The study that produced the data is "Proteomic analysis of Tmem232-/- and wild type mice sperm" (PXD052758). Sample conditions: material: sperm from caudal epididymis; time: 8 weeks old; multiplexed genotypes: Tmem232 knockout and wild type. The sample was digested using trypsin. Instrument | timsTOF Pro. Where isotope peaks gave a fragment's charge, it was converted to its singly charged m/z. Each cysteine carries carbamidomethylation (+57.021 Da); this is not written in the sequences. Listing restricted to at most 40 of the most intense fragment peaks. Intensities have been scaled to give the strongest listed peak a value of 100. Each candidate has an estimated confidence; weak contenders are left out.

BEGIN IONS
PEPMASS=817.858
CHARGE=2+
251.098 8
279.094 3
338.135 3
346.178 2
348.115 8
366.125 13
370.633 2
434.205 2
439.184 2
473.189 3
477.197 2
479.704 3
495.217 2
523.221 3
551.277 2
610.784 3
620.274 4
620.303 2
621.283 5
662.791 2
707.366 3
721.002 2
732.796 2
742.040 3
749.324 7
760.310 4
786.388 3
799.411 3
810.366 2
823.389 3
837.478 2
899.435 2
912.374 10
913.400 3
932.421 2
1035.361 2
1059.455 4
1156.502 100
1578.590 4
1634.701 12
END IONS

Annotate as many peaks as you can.
m/z 251.10: a2
m/z 279.09: b2
m/z 338.14: a3
m/z 348.12: b3-18
m/z 366.13: b3
m/z 620.27: y5
m/z 749.32: y6
m/z 912.37: y7
m/z 1059.46: y8
m/z 1156.50: y9
m/z 1634.70: precursor

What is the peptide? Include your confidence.
* DYSLPFYESGWDR | 0.99

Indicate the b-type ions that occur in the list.
b2 and b3.

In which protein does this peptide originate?
Protein SPMIP3 (SPMIP3, Q9DAA7), residues 100 to 112.

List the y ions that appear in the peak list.
y5, y6, y7, y8 and y9.